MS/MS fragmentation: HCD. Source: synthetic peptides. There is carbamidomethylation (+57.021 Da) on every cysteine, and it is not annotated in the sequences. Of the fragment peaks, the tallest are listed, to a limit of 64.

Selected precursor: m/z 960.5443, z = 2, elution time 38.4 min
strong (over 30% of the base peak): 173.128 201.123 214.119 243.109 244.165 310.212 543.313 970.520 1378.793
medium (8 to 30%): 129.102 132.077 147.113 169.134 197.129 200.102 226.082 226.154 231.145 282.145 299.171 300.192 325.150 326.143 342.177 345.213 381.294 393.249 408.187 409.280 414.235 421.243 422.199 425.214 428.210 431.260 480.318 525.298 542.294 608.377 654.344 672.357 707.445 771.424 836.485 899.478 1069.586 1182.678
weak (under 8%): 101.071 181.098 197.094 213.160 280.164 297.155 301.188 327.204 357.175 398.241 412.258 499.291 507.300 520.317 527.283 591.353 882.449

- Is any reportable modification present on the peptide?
  No reportable modification.

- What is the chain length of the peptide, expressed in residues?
  The peptide is 18 residues long.

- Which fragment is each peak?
  147.113 y1, 244.165 y2, 345.213 y3, 543.313 y5, 672.357 y6, 771.424 y7, 899.478 y8, 970.520 y9, 1069.586 y10, 1182.678 y11, 1378.793 y13, 201.123 b2, 300.192 b3, 414.235 b4, 542.294 b5, 129.102 y1-18, 226.154 y2-18, 327.204 y3-18, 525.298 y5-18, 654.344 y6-18, 882.449 y8-17, 173.128 a2, 169.134 PV-28 internal, 197.129 PV internal, 200.102 AQ internal, 213.160 VL internal, 214.119 VN internal, 243.109 NQ internal, 299.171 VAQ internal, 310.212 PVL internal, 342.177 VNQ internal, 357.175 QVE internal, 398.241 VAQV internal, 409.280 PVLV internal, 412.258 LVAQ internal, 428.210 AQVE internal, 480.318 PVLVA internal, 608.377 PVLVAQ internal, 101.071 imm(Q)

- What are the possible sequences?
  TVVNQPVLVAQVEPTTPK
Probability correct: 99%

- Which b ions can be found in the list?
  b2, b3, b4 and b5.

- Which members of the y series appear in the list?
  y1, y2, y3, y5, y6, y7, y8, y9, y10, y11 and y13.